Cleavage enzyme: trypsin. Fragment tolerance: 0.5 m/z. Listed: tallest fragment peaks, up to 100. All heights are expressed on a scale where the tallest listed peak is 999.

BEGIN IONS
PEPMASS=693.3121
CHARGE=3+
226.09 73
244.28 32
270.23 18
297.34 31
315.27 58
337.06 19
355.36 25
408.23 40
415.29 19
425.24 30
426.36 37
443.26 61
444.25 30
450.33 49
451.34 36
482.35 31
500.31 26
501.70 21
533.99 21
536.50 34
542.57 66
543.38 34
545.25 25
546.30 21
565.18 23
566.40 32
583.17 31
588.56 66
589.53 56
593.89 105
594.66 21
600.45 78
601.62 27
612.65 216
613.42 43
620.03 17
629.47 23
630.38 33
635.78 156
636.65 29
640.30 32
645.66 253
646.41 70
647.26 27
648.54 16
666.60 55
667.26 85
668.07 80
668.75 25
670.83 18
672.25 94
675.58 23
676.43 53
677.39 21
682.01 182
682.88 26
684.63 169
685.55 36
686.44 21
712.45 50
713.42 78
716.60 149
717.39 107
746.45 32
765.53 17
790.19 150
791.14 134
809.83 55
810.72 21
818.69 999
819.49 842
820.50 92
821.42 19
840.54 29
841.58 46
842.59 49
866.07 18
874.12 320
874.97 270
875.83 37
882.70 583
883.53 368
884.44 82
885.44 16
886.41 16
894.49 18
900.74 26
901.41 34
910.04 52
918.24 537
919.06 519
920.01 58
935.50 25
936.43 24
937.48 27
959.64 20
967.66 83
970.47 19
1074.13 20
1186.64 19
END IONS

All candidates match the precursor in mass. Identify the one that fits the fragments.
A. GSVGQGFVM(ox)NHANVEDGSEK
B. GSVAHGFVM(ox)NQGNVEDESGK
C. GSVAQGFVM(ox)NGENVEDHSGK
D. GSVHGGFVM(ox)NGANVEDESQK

C = GSVAQGFVM(ox)NGENVEDHSGK. The matched b and y ions number 7 for A, 10 for B, 20 for C and 7 for D.

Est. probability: 99%
Assignments: [(672.25, "y6"), (667.26, "y12++"), (716.60, "y13++"), (790.19, "y14++"), (818.69, "y15++"), (882.70, "y16++"), (918.24, "y17++"), (612.65, "y17+++"), (967.66, "y18++"), (315.27, "b4"), (500.31, "b6"), (746.45, "b8"), (226.09, "b3-H2O"), (425.24, "b5-H2O"), (645.66, "y18+++ or b13-H2O++")]